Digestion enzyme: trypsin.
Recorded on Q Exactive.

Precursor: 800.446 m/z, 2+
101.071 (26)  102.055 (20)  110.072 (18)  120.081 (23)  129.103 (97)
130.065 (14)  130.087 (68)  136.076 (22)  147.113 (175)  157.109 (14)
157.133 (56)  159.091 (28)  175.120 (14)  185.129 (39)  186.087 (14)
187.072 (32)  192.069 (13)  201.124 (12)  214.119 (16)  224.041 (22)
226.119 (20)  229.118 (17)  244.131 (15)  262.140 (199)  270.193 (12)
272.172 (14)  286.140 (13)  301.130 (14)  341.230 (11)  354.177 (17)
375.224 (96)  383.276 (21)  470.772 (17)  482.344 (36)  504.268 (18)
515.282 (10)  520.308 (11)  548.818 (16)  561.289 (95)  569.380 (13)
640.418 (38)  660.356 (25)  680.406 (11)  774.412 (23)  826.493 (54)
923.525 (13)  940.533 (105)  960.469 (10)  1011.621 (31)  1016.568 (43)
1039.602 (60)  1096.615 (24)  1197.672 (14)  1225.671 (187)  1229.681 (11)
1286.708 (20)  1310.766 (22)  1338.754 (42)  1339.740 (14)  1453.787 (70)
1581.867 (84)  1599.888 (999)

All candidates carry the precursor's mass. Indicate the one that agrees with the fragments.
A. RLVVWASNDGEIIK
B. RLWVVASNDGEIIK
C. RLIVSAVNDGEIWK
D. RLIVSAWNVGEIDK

Result: D, RLIVSAWNVGEIDK. Number of matched b and y ions: 3 for A, 3 for B, 8 for C and 22 for D.

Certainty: almost certain
Annotated peaks: 102.055 E immonium, 129.103 y1-H2O, 130.087 y1-NH3, 147.113 y1, 159.091 W immonium, 187.072 GE internal, 201.124 ID-CO internal, 214.119 NV internal, 229.118 ID internal, 244.131 y2-H2O, 262.140 y2, 270.193 b2, 286.140 VGE internal, 301.130 WN internal, 375.224 y3, 383.276 b3, 470.772 b8^2+, 482.344 b4, 504.268 y4, 520.308 b9^2+, 548.818 b10^2+, 561.289 y5, 569.380 b5, 640.418 b6, 660.356 y6, 826.493 b7, 940.533 b8, 960.469 y8, 1039.602 b9, 1096.615 b10, 1197.672 a11, 1225.671 b11, 1310.766 a12, 1338.754 b12, 1453.787 b13, 1599.888 precursor